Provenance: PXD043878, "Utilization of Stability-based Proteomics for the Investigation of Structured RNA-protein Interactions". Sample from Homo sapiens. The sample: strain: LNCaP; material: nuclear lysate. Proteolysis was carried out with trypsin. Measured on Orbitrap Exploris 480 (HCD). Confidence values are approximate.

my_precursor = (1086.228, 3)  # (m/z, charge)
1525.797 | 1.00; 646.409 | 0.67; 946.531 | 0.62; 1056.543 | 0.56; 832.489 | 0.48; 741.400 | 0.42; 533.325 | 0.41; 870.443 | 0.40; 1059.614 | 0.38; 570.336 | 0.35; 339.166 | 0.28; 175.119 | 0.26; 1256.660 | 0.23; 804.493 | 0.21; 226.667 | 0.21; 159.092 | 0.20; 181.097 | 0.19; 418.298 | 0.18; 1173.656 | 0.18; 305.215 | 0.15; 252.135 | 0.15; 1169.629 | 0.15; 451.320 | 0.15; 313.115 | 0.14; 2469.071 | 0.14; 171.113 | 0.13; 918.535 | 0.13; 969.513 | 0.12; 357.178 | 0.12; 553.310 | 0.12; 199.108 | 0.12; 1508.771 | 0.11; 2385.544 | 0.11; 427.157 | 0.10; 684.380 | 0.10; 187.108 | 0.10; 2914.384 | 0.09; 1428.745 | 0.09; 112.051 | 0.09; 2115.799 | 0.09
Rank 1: [TMTpro]-LDLWNLNNDTEVPTASISVEGNPALNR
Match confidence: almost certain, 99%
Modifications: a TMTpro tag on the N-terminus | Chemical formula: C135[13C]7H227N37[15N]2O48 | Backbone bonds with an ion: 18 of 26 | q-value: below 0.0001 | Source protein: Cytoplasmic dynein 1 intermediate chain 2 (DYNC1I2, Q13409) | Location: 549-575 | Neutral mass: 3255.662 Da
Peak assignments: y(1)+ at 175.119 | y(5)+ at 570.336 | y(6)+ at 684.380 | y(7)+ at 741.400 | y(8)+ at 870.443 | y(9)+ at 969.513 | y(10)+ at 1056.543 | y(11)+ at 1169.629 | y(12)+ at 1256.660 | y(14)+ at 1428.745 | y(15)+ at 1525.797 | b(1)+ at 418.298 | b(2)+ at 533.325 | b(3)+ at 646.409 | b(4)+ at 832.489 | b(5)+ at 946.531 | b(6)+ at 1059.614 | b(7)+ at 1173.656 | y(5)-NH3+ at 553.310 | y(15)-NH3+ at 1508.771 | a(4)+ at 804.493 | a(5)+ at 918.535 | int PT-CO at 171.113 | int PT-H2O at 181.097 | int SV at 187.108 | int PT at 199.108 | int PTAS at 357.178 | immonium W at 159.092 | intact tag at 305.215